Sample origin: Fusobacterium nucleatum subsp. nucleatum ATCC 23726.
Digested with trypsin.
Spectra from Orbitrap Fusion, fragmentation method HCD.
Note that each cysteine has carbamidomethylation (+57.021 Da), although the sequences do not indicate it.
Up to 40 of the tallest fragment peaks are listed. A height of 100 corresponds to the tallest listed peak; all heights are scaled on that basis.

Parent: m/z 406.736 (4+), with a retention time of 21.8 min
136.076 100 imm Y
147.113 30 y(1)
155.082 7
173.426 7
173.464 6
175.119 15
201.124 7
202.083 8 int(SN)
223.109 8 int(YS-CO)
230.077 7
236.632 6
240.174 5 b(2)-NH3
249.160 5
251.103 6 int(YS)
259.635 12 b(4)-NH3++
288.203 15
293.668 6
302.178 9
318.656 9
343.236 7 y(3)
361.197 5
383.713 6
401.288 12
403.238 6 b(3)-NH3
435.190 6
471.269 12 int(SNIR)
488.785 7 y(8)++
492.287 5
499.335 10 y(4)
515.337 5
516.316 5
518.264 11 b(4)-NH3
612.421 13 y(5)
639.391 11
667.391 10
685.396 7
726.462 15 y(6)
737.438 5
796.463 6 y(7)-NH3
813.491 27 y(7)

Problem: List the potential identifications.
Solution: KKYDLYSNIRPVK
Match probability: 99%
Could also be: none close

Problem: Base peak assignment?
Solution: The ion imm Y accounts for m/z 136.076: the immonium ion of tyrosine.

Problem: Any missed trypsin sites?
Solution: Yes; the enzyme missed 2, after K1 and K2.